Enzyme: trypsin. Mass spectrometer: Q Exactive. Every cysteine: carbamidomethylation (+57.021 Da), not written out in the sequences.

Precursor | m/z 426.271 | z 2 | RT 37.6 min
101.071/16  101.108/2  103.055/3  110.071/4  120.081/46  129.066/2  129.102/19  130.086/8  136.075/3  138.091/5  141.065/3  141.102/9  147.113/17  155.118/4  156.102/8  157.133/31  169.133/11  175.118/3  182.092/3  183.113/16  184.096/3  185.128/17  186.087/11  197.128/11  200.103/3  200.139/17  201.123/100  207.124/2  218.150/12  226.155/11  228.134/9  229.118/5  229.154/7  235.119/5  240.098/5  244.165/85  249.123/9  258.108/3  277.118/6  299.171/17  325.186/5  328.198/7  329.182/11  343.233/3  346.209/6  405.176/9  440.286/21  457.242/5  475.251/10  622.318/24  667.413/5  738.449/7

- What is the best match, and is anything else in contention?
  * LANIPVPK (0.99)

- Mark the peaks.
  y(1) (147.113) | y(2) (244.165) | y(3) (343.233) | y(4) (440.286) | y(6) (667.413) | y(7) (738.449) | b(2) (185.128) | b(3) (299.171) | y(1)-H2O (129.102) | y(1)-NH3 (130.086) | y(2)-H2O (226.155) | a(2) (157.133) | internal NIP (325.186) | K immonium (101.108)

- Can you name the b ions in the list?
  b2 and b3.

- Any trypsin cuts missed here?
  No missed sites.